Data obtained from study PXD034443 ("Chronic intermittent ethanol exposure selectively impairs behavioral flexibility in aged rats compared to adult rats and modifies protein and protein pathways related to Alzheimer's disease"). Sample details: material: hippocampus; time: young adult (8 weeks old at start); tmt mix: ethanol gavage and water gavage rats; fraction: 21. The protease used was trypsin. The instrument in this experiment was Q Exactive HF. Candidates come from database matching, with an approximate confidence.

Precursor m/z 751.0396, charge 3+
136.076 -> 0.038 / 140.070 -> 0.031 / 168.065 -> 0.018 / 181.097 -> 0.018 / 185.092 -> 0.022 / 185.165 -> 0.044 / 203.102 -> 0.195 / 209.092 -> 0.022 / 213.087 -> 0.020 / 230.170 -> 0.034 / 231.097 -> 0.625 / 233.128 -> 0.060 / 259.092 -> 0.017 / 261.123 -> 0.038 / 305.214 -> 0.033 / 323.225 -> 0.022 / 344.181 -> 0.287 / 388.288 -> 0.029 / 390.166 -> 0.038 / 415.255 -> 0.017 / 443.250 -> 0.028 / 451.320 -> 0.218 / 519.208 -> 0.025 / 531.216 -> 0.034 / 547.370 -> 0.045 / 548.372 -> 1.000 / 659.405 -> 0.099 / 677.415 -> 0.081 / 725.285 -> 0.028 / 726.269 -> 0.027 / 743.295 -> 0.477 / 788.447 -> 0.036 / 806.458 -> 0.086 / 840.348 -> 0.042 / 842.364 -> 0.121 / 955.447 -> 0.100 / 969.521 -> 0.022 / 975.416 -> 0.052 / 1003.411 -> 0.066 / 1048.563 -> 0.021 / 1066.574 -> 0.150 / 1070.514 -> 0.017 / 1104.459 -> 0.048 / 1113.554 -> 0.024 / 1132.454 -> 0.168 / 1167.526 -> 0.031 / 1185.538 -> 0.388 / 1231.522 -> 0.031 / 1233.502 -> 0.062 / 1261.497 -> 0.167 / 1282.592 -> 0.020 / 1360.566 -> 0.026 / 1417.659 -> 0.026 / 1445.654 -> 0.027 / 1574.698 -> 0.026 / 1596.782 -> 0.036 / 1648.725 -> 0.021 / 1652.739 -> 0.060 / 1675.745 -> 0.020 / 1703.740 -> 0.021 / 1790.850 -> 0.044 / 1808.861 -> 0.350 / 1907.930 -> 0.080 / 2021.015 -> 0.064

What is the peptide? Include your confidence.
- TEIVPDRDGSDPYEEPK(tmtpro): near certain, 99%

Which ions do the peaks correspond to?
  136.076 Y immonium
  203.102 a2
  213.087 b2-H2O
  231.097 b2
  233.128 internal PY-CO
  259.092 internal EE
  261.123 internal PY
  305.214 tag ion
  344.181 b3
  390.166 internal PYE
  415.255 a4
  443.250 b4
  451.320 y1
  519.208 internal PYEE
  548.372 y2
  659.405 y3-H2O
  677.415 y3
  788.447 y4-H2O
  806.458 y4
  969.521 y5
  1048.563 y6-H2O
  1066.574 y6
  1070.514 b10
  1167.526 b11-H2O
  1185.538 b11
  1282.592 b12
  1417.659 a13
  1445.654 b13
  1574.698 b14
  1596.782 y11
  1675.745 a15
  1703.740 b15
  1790.850 y13-H2O
  1808.861 y13
  1907.930 y14
  2021.015 y15

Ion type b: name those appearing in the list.
b2, b3, b4, b10, b11, b12, b13, b14 and b15.